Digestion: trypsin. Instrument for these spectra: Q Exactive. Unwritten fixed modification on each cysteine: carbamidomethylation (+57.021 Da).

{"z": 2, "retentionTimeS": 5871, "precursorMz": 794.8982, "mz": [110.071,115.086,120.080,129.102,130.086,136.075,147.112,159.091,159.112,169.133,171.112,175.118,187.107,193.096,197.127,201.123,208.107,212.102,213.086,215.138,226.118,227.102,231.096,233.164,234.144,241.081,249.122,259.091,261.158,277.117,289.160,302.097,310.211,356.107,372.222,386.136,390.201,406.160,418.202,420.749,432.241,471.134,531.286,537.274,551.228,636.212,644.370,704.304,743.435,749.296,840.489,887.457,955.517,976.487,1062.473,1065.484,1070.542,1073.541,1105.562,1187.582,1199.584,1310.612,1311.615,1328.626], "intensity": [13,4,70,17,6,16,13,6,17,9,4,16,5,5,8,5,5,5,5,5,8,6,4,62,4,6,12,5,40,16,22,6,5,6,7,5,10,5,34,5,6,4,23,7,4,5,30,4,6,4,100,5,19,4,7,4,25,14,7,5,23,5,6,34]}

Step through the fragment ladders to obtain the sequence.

The uncharged mass of the precursor at m/z 794.8982 (2+) is 1587.782 Da.

Start at 19.018 (water plus a proton) and follow the y series from the C-terminus:
y1 175.118: +156.100 = R
y2 289.160: +114.042 = N
y3 418.202: +129.042 = E
y4 531.286: +113.084 = L/I
y5 644.370: +113.084 = L/I
y6 743.435: +99.065 = V
y7 840.489: +97.054 = P
y8 955.517: +115.028 = D
y9 1070.542: +115.025 = D
y10 1199.584: +129.042 = E
y11 1328.626: +129.042 = E
Remainder from the last y ion to MH+: 260.16 = a gap that could be F + L/I

b ions: N-terminus first, starting mass one proton (1.007):
b2 261.158: +260.151 = a gap that could be F + L/I
b3 390.201: +129.043 = E
b? 749.296: +359.095 = residues not identified by this step

Partial sequence: (260.151 Da)EEDDPVLLENR. L is written for L/I.

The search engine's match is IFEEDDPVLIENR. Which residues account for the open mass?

IF weighs 260.152, for the gap of 260.151.
Peptide mass: 1587.778 Da (calculated).

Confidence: 0.99
Labelled peaks:
| m/z | ion |
|---|---|
| 175.118 | y1 |
| 289.160 | y2 |
| 418.202 | y3 |
| 531.286 | y4 |
| 644.370 | y5 |
| 743.435 | y6 |
| 372.222 | y6(2+) |
| 840.489 | y7 |
| 420.749 | y7(2+) |
| 955.517 | y8 |
| 1070.542 | y9 |
| 1199.584 | y10 |
| 1328.626 | y11 |
| 261.158 | b2 |
| 390.201 | b3 |
| 749.296 | b6 |
| 1310.612 | y11-18 |
| 233.164 | a2 |
| 169.133 | internal PV-28 |
| 197.127 | internal PV |
| 213.086 | internal DP |
| 231.096 | internal EE-28 |
| 241.081 | internal EE-18 |
| 249.122 | internal FE-28 |
| 259.091 | internal EE |
| 277.117 | internal FE |
| 310.211 | internal PVL |
| 406.160 | internal FEE |
| 120.080 | F immonium |
| 1311.615 | y11-18 13C |